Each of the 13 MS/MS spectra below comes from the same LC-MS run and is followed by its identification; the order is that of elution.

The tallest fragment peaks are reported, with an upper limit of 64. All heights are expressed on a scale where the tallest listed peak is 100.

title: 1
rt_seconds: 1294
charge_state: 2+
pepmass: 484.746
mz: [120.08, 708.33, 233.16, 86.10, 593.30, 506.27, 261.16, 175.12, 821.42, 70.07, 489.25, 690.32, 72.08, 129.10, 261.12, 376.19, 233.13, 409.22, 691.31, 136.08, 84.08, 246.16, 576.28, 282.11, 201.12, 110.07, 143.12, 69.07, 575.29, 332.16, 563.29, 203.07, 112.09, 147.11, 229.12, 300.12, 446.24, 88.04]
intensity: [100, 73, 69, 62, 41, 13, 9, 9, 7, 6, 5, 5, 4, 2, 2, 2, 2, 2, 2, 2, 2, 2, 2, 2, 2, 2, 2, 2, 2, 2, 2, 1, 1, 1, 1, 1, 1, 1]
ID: FIDSPYAR
Confidence: 0.99
Modified residues: none; Monoisotopic mass: 967.4763 Da; Share of listed intensity explained: 96%; Cleavages seen: 7 of 7; Observed mass: 967.477 Da; Residues whose order the peaks leave open: none
What each peak is:
m/z 70.07: immonium P
m/z 86.10: immonium L/I
m/z 88.04: immonium D
m/z 112.09: immonium R-17
m/z 120.08: immonium F
m/z 136.08: immonium Y
m/z 175.12: y1
m/z 201.12: int. ID-28
m/z 203.07: int. DS
m/z 229.12: int. ID
m/z 233.13: int. PY-28
m/z 233.16: a2
m/z 246.16: y2
m/z 261.12: int. PY
m/z 261.16: b2
m/z 282.11: int. DSP-18
m/z 300.12: int. DSP
m/z 332.16: int. PYA
m/z 376.19: b3
m/z 409.22: y3
m/z 489.25: y4-17
m/z 506.27: y4
m/z 575.29: y5-18
m/z 576.28: y5-17
m/z 593.30: y5
m/z 690.32: y6-18
m/z 691.31: y6-17
m/z 708.33: y6
m/z 821.42: y7

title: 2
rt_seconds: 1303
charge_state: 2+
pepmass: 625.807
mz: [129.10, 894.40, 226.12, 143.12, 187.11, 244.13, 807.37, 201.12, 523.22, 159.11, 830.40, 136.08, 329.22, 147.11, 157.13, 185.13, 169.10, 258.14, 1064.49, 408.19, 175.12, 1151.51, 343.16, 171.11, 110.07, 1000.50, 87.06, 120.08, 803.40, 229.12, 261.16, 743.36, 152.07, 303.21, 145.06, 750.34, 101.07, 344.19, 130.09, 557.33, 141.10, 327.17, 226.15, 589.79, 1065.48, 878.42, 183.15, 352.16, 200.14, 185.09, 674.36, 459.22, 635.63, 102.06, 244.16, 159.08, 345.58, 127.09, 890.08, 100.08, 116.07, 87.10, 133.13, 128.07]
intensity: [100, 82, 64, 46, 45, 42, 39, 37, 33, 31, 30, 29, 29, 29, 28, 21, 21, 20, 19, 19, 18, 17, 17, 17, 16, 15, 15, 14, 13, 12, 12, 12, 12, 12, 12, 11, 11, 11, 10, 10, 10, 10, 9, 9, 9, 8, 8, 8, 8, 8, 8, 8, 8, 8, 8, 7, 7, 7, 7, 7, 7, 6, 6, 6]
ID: VSGLSGNIDM[+15.9949]NK
Confidence: 0.99
Modified residues: oxidation on M10; Monoisotopic mass: 1249.5973 Da; Share of listed intensity explained: 58%; Cleavages seen: 10 of 11; Observed mass: 1249.599 Da; Residues whose order the peaks leave open: N7-I8
What each peak is:
m/z 87.06: immonium N
m/z 129.10: y1-18
m/z 130.09: y1-17
m/z 147.11: y1
m/z 159.11: a2
m/z 169.10: b2-18
m/z 187.11: b2
m/z 226.12: b3-18
m/z 244.13: b3
m/z 258.14: int. SGL
m/z 261.16: y2
m/z 343.16: int. NID
m/z 344.19: y3-64
m/z 408.19: y3
m/z 459.22: y4-64
m/z 523.22: y4
m/z 743.36: y7-64
m/z 750.34: y6
m/z 807.37: y7
m/z 830.40: y8-64
m/z 894.40: y8
m/z 1000.50: y10-64
m/z 1064.49: y10
m/z 1151.51: y11

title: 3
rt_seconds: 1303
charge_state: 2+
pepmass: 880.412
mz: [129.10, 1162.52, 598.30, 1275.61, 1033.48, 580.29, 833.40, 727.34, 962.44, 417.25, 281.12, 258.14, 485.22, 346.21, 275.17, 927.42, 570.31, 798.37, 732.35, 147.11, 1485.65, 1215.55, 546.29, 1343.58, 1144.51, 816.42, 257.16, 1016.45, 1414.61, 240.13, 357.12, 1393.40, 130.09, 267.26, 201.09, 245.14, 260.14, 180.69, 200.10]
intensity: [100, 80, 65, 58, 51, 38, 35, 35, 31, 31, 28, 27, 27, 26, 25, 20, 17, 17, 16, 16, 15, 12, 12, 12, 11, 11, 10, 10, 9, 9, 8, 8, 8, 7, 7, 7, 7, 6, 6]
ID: [-17.0265]-QGGMKIEAETGEEAAQK
Confidence: 0.99
Modified residues: cyclisation to pyroglutamate on the N-terminus; Monoisotopic mass: 1758.8094 Da; Share of listed intensity explained: 90%; Cleavages seen: 12 of 16; Observed mass: 1758.809 Da; Residues whose order the peaks leave open: Q1-M4, G11-E12
What each peak is:
m/z 129.10: y1-18
m/z 130.09: y1-17
m/z 147.11: y1
m/z 200.10: int. AQ
m/z 201.09: int. EA
m/z 257.16: y2-18
m/z 258.14: y2-17
m/z 260.14: int. MK
m/z 275.17: y2
m/z 346.21: y3
m/z 357.12: b4
m/z 417.25: y4
m/z 485.22: b5
m/z 546.29: y5
m/z 570.31: a6
m/z 580.29: b6-18
m/z 598.30: b6
m/z 727.34: b7
m/z 732.35: y7
m/z 798.37: b8
m/z 833.40: y8
m/z 927.42: b9
m/z 962.44: y9
m/z 1016.45: y10-17
m/z 1033.48: y10
m/z 1144.51: y11-18
m/z 1162.52: y11
m/z 1275.61: y12
m/z 1343.58: b13
m/z 1414.61: b14
m/z 1485.65: b15

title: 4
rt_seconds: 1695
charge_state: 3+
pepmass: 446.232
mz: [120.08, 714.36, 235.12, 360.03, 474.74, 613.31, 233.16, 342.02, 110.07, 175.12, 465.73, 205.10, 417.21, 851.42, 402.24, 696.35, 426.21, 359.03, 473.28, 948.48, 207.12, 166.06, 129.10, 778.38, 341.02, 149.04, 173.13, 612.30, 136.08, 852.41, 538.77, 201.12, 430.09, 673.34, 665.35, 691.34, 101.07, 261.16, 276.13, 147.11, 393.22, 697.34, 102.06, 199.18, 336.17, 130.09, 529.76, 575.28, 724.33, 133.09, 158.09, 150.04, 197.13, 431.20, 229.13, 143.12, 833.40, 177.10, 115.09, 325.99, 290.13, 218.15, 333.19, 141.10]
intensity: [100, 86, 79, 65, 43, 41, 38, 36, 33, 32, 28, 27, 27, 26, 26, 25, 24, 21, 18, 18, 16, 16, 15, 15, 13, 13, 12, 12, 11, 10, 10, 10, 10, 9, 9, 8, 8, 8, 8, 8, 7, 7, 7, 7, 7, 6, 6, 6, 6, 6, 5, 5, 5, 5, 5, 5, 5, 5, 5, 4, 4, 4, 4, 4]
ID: IFGAPHTGYFAR
Confidence: 0.99
Modified residues: none; Monoisotopic mass: 1335.6724 Da; Share of listed intensity explained: 64%; Cleavages seen: 8 of 11; Observed mass: 1335.674 Da; Residues whose order the peaks leave open: G3-A4, G8-Y9, F10-A11
What each peak is:
m/z 110.07: immonium H
m/z 120.08: immonium F
m/z 136.08: immonium Y
m/z 158.09: y1-17
m/z 175.12: y1
m/z 177.10: int. FG-28
m/z 205.10: int. FG
m/z 207.12: int. PH-28
m/z 229.13: y2-17
m/z 233.16: a2
m/z 235.12: int. PH
m/z 261.16: b2
m/z 276.13: int. FGA
m/z 336.17: int. PHT
m/z 393.22: y3
m/z 417.21: y7-18^2
m/z 426.21: y7^2
m/z 465.73: y8-18^2
m/z 474.74: y8^2
m/z 529.76: y10-18^2
m/z 538.77: y10^2
m/z 612.30: y11^2
m/z 613.31: y5
m/z 696.35: y6-18
m/z 714.36: y6
m/z 833.40: y7-18
m/z 851.42: y7
m/z 948.48: y8

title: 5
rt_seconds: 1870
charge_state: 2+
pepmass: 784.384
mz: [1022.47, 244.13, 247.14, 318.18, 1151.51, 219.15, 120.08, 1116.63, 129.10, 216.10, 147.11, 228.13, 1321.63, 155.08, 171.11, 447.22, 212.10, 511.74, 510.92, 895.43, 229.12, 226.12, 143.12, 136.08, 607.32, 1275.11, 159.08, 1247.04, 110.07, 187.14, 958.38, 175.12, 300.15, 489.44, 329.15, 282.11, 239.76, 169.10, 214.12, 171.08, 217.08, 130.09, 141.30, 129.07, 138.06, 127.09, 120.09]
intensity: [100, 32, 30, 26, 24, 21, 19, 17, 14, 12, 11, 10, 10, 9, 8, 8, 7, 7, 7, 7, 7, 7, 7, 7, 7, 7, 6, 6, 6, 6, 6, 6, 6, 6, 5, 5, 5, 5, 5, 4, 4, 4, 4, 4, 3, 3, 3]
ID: FVAVEPASC[+57.0215]PSFTR
Confidence: 0.90
Modified residues: carbamidomethylation on C9; Monoisotopic mass: 1566.7501 Da; Share of listed intensity explained: 54%; Cleavages seen: 6 of 13; Observed mass: 1566.753 Da; Residues whose order the peaks leave open: F1-V2, P6-C9, P10-T13
What each peak is:
m/z 120.08: immonium F
m/z 143.12: int. VA-28
m/z 159.08: int. AS
m/z 169.10: int. PA
m/z 171.11: int. VA
m/z 175.12: y1
m/z 219.15: a2
m/z 229.12: int. VE
m/z 247.14: b2
m/z 318.18: b3
m/z 511.74: y9^2
m/z 607.32: y5
m/z 1022.47: y9
m/z 1151.51: y10
m/z 1321.63: y12

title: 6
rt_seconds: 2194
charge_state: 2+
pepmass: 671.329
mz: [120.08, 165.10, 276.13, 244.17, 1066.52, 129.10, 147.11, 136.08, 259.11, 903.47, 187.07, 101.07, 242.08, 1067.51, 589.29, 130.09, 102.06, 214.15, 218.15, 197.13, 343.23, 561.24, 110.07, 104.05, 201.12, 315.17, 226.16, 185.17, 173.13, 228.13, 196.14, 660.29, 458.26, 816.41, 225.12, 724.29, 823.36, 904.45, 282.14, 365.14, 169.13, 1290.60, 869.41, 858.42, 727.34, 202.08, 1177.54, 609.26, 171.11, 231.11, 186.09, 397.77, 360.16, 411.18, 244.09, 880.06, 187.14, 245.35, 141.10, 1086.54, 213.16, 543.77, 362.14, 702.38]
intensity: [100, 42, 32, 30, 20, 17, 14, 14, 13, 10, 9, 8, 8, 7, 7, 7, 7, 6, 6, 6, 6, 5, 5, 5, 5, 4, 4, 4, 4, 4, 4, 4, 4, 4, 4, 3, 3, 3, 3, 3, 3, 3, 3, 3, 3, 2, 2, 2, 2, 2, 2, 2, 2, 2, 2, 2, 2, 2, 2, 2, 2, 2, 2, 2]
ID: FQYSNIMDVPK
Confidence: 0.99
Modified residues: none; Monoisotopic mass: 1340.6435 Da; Share of listed intensity explained: 63%; Cleavages seen: 7 of 10; Observed mass: 1340.643 Da; Residues whose order the peaks leave open: F1-Q2, S4-N5, I6-M7
What each peak is:
m/z 101.07: immonium Q
m/z 104.05: immonium M
m/z 120.08: immonium F
m/z 129.10: y1-18
m/z 130.09: y1-17
m/z 136.08: immonium Y
m/z 147.11: y1
m/z 169.13: int. VP-28
m/z 197.13: int. VP
m/z 202.08: int. SN
m/z 226.16: y2-18
m/z 228.13: int. NI
m/z 244.17: y2
m/z 259.11: b2-17
m/z 276.13: b2
m/z 315.17: int. SNI
m/z 343.23: y3
m/z 360.16: int. IMD
m/z 365.14: int. YSN
m/z 458.26: y4
m/z 702.38: y6
m/z 903.47: y8
m/z 1066.52: y9
m/z 1177.54: b10-18

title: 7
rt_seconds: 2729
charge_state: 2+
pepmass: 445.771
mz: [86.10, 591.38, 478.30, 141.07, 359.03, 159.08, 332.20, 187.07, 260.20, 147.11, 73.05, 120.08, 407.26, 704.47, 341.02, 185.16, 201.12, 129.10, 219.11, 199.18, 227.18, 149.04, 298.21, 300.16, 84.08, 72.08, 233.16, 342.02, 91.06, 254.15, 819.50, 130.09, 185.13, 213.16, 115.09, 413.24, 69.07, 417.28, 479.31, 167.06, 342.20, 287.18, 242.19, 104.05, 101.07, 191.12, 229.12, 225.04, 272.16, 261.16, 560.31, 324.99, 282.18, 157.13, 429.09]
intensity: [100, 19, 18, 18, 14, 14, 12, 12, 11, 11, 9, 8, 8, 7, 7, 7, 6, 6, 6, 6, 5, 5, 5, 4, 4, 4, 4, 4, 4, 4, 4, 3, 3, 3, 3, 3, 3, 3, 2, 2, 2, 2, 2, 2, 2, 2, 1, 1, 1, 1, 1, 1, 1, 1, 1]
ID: ADILAFIK
Confidence: 0.99
Modified residues: none; Monoisotopic mass: 889.5273 Da; Share of listed intensity explained: 74%; Cleavages seen: 7 of 7; Observed mass: 889.527 Da; Residues whose order the peaks leave open: none
What each peak is:
m/z 84.08: immonium K-17
m/z 86.10: immonium L/I
m/z 120.08: immonium F
m/z 129.10: y1-18
m/z 130.09: y1-17
m/z 147.11: y1
m/z 157.13: int. LA-28
m/z 159.08: a2
m/z 185.13: int. LA
m/z 187.07: b2
m/z 191.12: int. AF-28
m/z 199.18: int. IL-28
m/z 201.12: int. DI-28
m/z 219.11: int. AF
m/z 227.18: int. IL
m/z 229.12: int. DI
m/z 233.16: int. FI-28
m/z 242.19: y2-18
m/z 260.20: y2
m/z 261.16: int. FI
m/z 272.16: a3
m/z 298.21: int. ILA
m/z 300.16: b3
m/z 332.20: int. LAF
m/z 342.20: int. DIL
m/z 407.26: y3
m/z 413.24: b4
m/z 478.30: y4
m/z 591.38: y5
m/z 704.47: y6
m/z 819.50: y7

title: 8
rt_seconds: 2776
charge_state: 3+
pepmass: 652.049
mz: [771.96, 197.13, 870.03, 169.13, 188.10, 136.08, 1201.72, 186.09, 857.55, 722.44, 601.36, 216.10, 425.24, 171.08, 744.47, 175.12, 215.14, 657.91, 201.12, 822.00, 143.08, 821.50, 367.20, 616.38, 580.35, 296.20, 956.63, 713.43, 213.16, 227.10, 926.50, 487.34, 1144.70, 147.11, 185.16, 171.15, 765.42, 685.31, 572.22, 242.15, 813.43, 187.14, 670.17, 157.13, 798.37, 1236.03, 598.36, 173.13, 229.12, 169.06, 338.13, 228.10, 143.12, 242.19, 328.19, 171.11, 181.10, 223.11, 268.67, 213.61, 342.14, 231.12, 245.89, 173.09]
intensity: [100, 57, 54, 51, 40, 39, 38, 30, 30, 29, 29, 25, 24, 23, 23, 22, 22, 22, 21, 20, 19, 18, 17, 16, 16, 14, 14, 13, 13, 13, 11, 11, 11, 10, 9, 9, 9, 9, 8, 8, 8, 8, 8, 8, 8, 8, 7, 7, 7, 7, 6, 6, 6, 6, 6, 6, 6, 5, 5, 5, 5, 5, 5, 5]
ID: NTPVVELGSTVIKEAIKR
Confidence: 0.99
Modified residues: none; Monoisotopic mass: 1953.1259 Da; Share of listed intensity explained: 69%; Cleavages seen: 13 of 17; Observed mass: 1953.125 Da; Residues whose order the peaks leave open: N1-T2, S9-T10, A15-K17
What each peak is:
m/z 143.12: int. LG-28
m/z 169.13: int. PV-28
m/z 171.11: int. LG
m/z 173.13: int. TV-28
m/z 175.12: y1
m/z 185.16: int. VI-28
m/z 188.10: a2
m/z 197.13: int. PV
m/z 201.12: int. TV
m/z 213.16: int. VI
m/z 216.10: b2
m/z 229.12: int. VE
m/z 242.19: int. IK
m/z 296.20: int. PVV
m/z 425.24: int. PVVE
m/z 487.34: y4
m/z 580.35: y16^3
m/z 598.36: y5-18
m/z 601.36: y11^2
m/z 616.38: y5
m/z 657.91: y12^2
m/z 713.43: y13-18^2
m/z 722.44: y13^2
m/z 744.47: y6
m/z 771.96: y14^2
m/z 821.50: y15^2
m/z 822.00: y15^2 isotope
m/z 857.55: y7
m/z 870.03: y16^2
m/z 956.63: y8
m/z 1144.70: y10
m/z 1201.72: y11

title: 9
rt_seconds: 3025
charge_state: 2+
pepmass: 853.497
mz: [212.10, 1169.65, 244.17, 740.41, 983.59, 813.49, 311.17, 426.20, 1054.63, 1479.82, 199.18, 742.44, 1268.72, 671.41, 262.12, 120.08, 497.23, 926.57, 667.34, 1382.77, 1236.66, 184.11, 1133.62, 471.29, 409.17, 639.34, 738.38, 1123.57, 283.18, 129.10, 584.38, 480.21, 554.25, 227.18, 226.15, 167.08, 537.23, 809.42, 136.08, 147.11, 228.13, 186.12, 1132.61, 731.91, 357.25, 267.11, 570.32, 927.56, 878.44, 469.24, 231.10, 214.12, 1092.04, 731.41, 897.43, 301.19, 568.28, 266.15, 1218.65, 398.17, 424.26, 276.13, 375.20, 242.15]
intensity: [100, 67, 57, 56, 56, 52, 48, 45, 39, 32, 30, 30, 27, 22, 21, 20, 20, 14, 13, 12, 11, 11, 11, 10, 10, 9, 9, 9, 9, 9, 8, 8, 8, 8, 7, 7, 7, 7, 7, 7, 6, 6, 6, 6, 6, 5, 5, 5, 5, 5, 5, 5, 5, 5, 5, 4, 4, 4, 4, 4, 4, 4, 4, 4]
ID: IIPNVDAGLAASLNLPK
Confidence: 0.99
Modified residues: none; Monoisotopic mass: 1704.9774 Da; Share of listed intensity explained: 77%; Cleavages seen: 15 of 16; Observed mass: 1704.979 Da; Residues whose order the peaks leave open: none
What each peak is:
m/z 129.10: y1-18
m/z 147.11: y1
m/z 184.11: int. PN-28
m/z 186.12: int. NV-28
m/z 199.18: a2
m/z 212.10: int. PN
m/z 214.12: int. NV
m/z 226.15: y2-18
m/z 227.18: b2
m/z 228.13: int. LN
m/z 242.15: int. AGL
m/z 244.17: y2
m/z 311.17: int. PNV
m/z 357.25: y3
m/z 424.26: int. IPNV
m/z 426.20: int. PNVD
m/z 471.29: y4
m/z 497.23: int. PNVDA
m/z 584.38: y5
m/z 671.41: y6
m/z 731.41: y15-18^2
m/z 731.91: y15-17^2
m/z 740.41: y15^2
m/z 742.44: y7
m/z 813.49: y8
m/z 926.57: y9
m/z 983.59: y10
m/z 1054.63: y11
m/z 1169.65: y12
m/z 1268.72: y13
m/z 1382.77: y14
m/z 1479.82: y15

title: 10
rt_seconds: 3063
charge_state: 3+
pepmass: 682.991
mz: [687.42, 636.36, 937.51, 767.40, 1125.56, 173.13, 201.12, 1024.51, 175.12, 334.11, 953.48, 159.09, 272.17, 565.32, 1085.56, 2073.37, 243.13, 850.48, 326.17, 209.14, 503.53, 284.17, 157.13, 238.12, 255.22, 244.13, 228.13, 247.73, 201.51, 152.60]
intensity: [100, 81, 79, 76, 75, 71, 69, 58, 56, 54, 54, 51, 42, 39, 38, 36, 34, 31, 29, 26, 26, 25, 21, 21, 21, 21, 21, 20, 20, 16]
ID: ADM[+15.9949]VFENVTAWMAGHPVR
Confidence: 0.90
Modified residues: oxidation on M3; Monoisotopic mass: 2045.9452 Da; Share of listed intensity explained: 52%; Cleavages seen: 8 of 17; Observed mass: 2045.951 Da; Residues whose order the peaks leave open: A1-M3, V4-V8, G14-V17
What each peak is:
m/z 159.09: immonium W
m/z 173.13: int. VT-28
m/z 175.12: y1
m/z 201.12: int. VT
m/z 334.11: b3
m/z 565.32: y5
m/z 636.36: y6
m/z 767.40: y7
m/z 953.48: y8
m/z 1024.51: y9
m/z 1125.56: y10

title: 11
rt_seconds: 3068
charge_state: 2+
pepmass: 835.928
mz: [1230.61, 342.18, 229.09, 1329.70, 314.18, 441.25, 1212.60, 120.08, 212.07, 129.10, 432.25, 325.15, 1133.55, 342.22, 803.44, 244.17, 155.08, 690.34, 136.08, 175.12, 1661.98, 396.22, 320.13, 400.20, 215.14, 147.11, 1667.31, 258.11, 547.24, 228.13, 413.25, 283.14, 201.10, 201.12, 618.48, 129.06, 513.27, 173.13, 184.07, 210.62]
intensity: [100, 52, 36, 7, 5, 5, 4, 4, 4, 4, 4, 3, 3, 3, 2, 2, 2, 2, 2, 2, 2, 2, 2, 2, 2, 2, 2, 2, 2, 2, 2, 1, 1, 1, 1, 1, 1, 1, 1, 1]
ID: NNLVPGSWLEEAVSR
Confidence: 0.99
Modified residues: none; Monoisotopic mass: 1669.8424 Da; Share of listed intensity explained: 85%; Cleavages seen: 8 of 14; Observed mass: 1669.841 Da; Residues whose order the peaks leave open: G6-W8, A12-S14
What each peak is:
m/z 155.08: int. PG
m/z 175.12: y1
m/z 201.10: a2
m/z 212.07: b2-17
m/z 228.13: int. NL
m/z 229.09: b2
m/z 314.18: a3
m/z 325.15: b3-17
m/z 342.18: b3
m/z 413.25: a4
m/z 432.25: y4
m/z 441.25: b4
m/z 690.34: y6
m/z 803.44: y7
m/z 1133.55: y10
m/z 1212.60: y11-18
m/z 1230.61: y11
m/z 1329.70: y12

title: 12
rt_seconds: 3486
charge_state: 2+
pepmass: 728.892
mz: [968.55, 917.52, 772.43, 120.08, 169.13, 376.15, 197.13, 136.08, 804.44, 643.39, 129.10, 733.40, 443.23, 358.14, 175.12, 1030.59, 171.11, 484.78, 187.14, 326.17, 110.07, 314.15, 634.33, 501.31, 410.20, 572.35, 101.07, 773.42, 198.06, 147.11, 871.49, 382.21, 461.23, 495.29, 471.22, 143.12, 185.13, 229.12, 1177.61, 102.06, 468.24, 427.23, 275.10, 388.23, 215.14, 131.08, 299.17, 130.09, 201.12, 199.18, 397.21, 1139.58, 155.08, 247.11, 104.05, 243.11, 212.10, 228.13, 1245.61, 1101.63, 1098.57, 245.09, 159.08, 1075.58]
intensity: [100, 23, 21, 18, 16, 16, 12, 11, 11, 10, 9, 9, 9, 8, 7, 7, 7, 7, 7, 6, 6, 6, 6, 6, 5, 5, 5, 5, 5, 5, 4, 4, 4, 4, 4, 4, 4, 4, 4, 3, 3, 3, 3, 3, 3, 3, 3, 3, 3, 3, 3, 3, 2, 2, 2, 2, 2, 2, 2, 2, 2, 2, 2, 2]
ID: [-17.0265]-QYTIPVEAALAAAR
Confidence: 0.99
Modified residues: cyclisation to pyroglutamate on the N-terminus; Monoisotopic mass: 1455.7722 Da; Share of listed intensity explained: 57%; Cleavages seen: 9 of 13; Observed mass: 1455.769 Da; Residues whose order the peaks leave open: Q1-Y2, P5-V6
What each peak is:
m/z 101.07: immonium Q
m/z 102.06: immonium E
m/z 136.08: immonium Y
m/z 169.13: int. PV-28
m/z 175.12: y1
m/z 185.13: int. AL
m/z 187.14: int. TI-28
m/z 197.13: int. PV
m/z 201.12: int. VE-28
m/z 215.14: int. TI
m/z 229.12: int. VE
m/z 275.10: b2
m/z 326.17: int. PVE
m/z 358.14: b3-18
m/z 376.15: b3
m/z 388.23: y4
m/z 397.21: int. PVEA
m/z 468.24: int. PVEAA
m/z 471.22: b4-18
m/z 484.78: y10^2
m/z 501.31: y5
m/z 572.35: y6
m/z 643.39: y7
m/z 772.43: y8
m/z 968.55: y10

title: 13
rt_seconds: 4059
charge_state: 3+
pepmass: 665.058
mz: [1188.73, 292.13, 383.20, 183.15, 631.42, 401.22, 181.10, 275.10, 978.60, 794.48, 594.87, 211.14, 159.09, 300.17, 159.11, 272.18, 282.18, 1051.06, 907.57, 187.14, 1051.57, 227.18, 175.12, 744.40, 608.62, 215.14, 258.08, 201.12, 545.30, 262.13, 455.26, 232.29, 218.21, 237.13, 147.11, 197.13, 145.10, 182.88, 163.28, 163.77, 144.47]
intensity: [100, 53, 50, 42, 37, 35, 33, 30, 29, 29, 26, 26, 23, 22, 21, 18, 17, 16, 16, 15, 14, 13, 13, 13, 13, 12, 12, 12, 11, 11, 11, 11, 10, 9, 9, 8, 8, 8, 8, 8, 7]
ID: YQWLTIPLALYGTVVKK
Confidence: 0.90
Modified residues: none; Monoisotopic mass: 1992.1448 Da; Share of listed intensity explained: 65%; Cleavages seen: 7 of 16; Observed mass: 1992.152 Da; Residues whose order the peaks leave open: Y1-Q2, W3-I6, P7-L8, G12-K16
What each peak is:
m/z 147.11: y1
m/z 159.09: immonium W
m/z 183.15: int. IP-28
m/z 187.14: int. LT-28
m/z 197.13: int. LT-18
m/z 201.12: int. TV
m/z 211.14: int. IP
m/z 215.14: int. LT
m/z 272.18: int. WL-28
m/z 275.10: b2-17
m/z 282.18: int. PLA
m/z 292.13: b2
m/z 300.17: int. WL
m/z 401.22: int. WLT
m/z 594.87: y11^2
m/z 631.42: y6
m/z 794.48: y7
m/z 907.57: y8
m/z 978.60: y9
m/z 1188.73: y11

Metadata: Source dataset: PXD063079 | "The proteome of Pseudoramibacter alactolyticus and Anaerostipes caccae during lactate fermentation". The study's record names Anaerostipes caccae and Pseudoramibacter alactolyticus. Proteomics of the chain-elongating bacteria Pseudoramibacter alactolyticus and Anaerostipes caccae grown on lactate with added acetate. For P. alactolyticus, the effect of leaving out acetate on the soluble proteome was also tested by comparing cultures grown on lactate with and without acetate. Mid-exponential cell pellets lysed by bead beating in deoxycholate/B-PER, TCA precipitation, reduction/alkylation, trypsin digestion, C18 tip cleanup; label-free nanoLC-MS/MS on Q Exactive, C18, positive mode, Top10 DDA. Sample details: material: cells; time: mid-exponential phase. Proteins were proteolysed with trypsin. The peptide ions were fragmented by HCD; the mass spectrometer was Q Exactive.